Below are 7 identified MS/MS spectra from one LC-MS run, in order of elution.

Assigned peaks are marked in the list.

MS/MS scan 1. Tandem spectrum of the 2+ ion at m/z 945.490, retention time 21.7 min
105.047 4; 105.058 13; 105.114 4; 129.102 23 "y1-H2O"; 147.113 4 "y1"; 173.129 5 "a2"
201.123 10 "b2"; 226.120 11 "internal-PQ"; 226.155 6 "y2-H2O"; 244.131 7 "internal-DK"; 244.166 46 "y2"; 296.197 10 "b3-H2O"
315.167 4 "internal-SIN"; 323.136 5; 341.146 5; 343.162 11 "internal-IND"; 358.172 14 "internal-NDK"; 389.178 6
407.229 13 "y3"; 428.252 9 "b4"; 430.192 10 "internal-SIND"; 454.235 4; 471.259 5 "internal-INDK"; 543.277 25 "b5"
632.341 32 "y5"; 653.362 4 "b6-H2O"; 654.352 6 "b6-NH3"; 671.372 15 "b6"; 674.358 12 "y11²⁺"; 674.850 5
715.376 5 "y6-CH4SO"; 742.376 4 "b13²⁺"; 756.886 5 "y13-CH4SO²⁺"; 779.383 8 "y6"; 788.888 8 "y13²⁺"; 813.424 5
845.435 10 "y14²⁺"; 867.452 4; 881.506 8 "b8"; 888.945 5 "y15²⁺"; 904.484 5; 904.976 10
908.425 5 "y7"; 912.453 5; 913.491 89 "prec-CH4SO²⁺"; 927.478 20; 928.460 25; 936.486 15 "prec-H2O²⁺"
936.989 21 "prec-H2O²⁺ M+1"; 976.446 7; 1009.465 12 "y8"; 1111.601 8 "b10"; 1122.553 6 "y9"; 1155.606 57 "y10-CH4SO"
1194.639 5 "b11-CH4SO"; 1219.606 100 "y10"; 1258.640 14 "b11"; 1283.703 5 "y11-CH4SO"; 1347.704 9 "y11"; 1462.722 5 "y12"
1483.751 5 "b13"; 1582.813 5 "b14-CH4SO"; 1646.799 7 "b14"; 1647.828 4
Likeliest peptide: LSINDKPITEM[Oxidation]PQYPK - confident

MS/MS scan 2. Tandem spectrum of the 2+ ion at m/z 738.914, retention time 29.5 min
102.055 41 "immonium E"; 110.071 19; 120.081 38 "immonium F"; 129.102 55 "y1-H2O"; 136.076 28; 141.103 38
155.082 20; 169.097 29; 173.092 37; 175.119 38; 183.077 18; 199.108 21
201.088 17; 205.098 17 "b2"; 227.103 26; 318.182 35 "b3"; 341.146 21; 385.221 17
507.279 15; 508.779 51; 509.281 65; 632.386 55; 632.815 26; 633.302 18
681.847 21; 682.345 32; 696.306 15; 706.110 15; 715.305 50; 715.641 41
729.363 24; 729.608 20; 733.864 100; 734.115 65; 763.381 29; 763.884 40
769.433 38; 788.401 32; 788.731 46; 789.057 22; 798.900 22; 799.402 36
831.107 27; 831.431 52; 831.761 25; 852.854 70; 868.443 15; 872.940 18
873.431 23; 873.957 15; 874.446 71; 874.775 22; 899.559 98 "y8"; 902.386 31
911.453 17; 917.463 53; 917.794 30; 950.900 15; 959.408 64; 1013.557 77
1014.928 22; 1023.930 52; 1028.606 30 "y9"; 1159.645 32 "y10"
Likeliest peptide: FGLMEPELIKTAK - fairly confident

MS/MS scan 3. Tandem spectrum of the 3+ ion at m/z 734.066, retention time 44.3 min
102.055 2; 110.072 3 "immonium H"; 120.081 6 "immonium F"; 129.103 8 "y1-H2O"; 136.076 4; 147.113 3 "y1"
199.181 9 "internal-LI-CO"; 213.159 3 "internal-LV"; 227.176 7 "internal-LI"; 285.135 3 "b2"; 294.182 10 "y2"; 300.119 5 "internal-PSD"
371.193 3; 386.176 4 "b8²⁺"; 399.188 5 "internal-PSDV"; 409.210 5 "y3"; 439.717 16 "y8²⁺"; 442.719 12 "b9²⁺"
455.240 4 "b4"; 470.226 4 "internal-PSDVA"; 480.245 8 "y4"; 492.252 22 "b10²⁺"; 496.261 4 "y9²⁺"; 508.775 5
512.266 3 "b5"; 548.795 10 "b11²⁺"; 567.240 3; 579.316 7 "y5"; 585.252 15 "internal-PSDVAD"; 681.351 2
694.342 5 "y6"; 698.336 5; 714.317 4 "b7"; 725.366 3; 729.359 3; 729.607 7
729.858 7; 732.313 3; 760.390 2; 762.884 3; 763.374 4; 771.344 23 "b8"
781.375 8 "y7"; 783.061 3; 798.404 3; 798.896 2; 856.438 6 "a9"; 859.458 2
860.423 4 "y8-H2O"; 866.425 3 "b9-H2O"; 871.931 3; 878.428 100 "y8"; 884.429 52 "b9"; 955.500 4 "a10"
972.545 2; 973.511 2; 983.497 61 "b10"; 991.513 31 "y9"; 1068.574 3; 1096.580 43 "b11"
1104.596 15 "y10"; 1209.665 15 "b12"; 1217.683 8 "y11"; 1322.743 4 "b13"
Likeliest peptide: HFGIGSDGLVLILPSDVADFK - confident

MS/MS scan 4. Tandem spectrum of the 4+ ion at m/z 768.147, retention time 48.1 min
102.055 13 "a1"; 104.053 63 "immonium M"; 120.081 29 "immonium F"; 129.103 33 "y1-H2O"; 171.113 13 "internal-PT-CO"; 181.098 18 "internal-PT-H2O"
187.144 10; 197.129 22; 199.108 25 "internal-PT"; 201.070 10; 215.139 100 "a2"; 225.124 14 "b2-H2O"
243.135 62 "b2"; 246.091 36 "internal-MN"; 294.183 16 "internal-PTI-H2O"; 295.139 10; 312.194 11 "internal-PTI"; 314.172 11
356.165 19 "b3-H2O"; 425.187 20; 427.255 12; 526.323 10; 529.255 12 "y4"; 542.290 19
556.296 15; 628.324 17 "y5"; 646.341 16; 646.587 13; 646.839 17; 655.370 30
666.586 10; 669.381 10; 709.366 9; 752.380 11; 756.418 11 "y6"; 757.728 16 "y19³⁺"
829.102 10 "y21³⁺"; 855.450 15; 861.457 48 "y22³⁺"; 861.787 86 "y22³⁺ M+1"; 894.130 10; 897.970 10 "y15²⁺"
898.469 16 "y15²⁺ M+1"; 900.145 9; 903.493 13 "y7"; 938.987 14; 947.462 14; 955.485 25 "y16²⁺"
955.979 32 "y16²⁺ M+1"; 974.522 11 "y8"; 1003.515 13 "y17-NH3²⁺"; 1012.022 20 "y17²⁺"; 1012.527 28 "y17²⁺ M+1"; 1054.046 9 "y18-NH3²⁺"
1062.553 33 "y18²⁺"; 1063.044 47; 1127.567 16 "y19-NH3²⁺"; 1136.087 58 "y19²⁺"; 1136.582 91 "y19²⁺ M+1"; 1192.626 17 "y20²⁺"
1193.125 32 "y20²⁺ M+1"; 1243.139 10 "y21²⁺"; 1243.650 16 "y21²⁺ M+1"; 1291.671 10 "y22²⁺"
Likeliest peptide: ELMNPTIFTIDSEKSLFEAFKVMNHK - confident

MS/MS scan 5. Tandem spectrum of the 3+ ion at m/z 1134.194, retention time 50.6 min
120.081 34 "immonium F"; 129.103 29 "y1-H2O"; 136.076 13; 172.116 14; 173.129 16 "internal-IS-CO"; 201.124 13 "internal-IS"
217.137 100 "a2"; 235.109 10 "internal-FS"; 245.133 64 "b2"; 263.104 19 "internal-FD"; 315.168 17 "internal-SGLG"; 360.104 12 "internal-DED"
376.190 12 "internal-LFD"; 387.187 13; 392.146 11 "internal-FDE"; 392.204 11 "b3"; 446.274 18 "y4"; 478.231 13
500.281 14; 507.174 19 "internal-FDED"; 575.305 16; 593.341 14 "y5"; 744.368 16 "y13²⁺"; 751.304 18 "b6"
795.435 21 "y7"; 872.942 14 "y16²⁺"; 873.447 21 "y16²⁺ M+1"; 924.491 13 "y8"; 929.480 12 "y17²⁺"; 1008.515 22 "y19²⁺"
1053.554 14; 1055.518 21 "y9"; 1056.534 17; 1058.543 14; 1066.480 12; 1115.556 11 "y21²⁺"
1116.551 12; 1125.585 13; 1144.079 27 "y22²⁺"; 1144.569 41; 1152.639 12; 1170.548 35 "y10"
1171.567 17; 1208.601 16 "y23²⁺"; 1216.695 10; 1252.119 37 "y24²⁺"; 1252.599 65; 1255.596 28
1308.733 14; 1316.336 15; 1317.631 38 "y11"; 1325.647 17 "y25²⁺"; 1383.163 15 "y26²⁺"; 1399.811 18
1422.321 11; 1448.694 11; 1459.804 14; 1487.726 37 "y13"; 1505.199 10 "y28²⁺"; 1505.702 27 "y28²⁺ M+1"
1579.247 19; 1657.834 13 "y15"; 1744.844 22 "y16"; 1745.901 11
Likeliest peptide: MLFDEDFSEGDVGTISGLGLFDMETTFGNKK - confident

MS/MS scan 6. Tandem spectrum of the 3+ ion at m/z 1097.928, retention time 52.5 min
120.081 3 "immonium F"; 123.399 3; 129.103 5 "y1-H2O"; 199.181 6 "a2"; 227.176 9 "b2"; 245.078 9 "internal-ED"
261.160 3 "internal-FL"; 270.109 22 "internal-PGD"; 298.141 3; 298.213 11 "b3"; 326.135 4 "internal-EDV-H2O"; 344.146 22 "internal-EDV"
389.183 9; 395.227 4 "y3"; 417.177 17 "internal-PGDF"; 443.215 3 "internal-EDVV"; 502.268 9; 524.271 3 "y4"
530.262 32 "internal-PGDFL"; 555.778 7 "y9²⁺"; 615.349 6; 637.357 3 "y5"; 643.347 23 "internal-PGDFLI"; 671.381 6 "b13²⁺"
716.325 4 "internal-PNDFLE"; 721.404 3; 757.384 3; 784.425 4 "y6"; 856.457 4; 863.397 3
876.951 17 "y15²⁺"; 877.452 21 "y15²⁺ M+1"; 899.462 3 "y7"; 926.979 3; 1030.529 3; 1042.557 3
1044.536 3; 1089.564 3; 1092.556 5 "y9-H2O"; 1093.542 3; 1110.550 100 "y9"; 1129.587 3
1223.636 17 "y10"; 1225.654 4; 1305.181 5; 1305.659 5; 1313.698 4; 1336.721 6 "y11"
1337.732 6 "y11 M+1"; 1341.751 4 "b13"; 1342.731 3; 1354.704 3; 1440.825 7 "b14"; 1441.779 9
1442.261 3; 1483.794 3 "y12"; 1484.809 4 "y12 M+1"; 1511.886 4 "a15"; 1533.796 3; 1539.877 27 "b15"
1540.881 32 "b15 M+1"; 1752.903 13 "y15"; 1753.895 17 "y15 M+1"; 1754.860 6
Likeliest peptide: ILALSSVGSLREDVVPGDFLIPNDFLEFTK - fairly confident

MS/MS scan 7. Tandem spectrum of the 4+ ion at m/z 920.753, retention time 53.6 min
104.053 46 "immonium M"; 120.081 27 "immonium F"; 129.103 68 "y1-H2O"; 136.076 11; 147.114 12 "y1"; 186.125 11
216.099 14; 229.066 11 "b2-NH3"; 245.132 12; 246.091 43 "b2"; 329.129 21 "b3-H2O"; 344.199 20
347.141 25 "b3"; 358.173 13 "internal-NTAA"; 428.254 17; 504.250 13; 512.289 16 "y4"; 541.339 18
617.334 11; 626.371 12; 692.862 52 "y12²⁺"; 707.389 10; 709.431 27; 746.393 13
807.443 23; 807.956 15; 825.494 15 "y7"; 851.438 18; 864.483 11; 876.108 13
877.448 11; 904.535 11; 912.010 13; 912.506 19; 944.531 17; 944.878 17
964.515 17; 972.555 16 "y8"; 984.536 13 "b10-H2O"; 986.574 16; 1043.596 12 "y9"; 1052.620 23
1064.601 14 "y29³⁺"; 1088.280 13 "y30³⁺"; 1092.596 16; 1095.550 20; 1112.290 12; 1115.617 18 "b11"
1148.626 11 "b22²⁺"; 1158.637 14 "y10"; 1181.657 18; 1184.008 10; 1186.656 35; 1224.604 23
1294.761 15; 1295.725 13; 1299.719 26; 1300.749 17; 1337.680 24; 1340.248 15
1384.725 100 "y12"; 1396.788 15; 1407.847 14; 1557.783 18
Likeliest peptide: MNTAALSSILLESQKPAKLEAVPEDAFSLIFAFK - fairly confident

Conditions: The study covers Nitratidesulfovibrio vulgaris str. Hildenborough and Methanococcus maripaludis S2. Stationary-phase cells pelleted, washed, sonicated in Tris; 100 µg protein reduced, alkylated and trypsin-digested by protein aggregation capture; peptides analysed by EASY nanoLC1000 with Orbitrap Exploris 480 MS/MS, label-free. Recorded for this sample: treatment: monoculture; material: whole cells; medium: CCMA medium, anaerobic, 37 °C; time: stationary phase. The digest was prepared with trypsin. Precursors were fragmented using HCD; instrument: Orbitrap Exploris 480.